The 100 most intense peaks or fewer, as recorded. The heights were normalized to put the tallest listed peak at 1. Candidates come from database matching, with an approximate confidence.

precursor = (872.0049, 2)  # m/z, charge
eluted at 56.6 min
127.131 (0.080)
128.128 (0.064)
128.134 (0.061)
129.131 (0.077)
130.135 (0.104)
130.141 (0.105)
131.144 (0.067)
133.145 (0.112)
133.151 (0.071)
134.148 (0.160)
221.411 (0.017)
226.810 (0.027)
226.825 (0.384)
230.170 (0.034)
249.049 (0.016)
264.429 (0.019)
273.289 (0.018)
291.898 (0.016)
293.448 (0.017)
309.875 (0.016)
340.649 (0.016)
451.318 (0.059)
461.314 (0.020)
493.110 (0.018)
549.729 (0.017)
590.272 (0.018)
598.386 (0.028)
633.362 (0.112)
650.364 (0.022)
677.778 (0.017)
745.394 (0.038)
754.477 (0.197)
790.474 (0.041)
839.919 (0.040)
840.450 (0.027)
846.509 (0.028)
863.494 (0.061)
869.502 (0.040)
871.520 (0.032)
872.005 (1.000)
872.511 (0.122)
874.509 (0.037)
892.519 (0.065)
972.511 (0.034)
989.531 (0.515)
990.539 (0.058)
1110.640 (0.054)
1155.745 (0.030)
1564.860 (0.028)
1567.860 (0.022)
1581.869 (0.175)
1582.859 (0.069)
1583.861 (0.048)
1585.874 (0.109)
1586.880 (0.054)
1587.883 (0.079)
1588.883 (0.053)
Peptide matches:
  (+304.21)-RGDAGLN(+0.98)GVFK(+304.21) (0.99)
Formula: C65[13C]14H129N17[15N]4O22
Calculated monoisotopic mass: 1741.9972 Da
Error: -1.1 ppm
Bond coverage: 6 of 10
Protein: DNA-directed RNA polymerase subunit beta (rpoB, Q6MJ09)
Residues: 60-70
Organism: Bdellovibrio bacteriovorus
Residues whose order the peaks leave open: G2-D3, A4-L6, G8-V9
Fragment annotation:
- y1, 451.318
- y2, 598.386
- y4, 754.477
- y5, 869.502
- y8, 1110.640
- b1, 461.314
- b3, 633.362
- b6, 874.509
- b7, 989.531
- b7-NH3, 972.511
- a6, 846.509
- precursor-NH3^2+, 863.494
- precursor^2+, 872.005
- reporter ion, 127.131
- reporter ion, 128.128
- reporter ion, 128.134
- reporter ion, 129.131
- reporter ion, 130.135
- reporter ion, 130.141
- reporter ion, 131.144
- reporter ion, 133.145
- reporter ion, 133.151
- reporter ion, 134.148
- precursor^2+ M+1, 872.511
- b7 M+1, 990.539

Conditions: Digestion enzyme: trypsin. The experiment used Orbitrap Fusion Lumos as its mass spectrometer.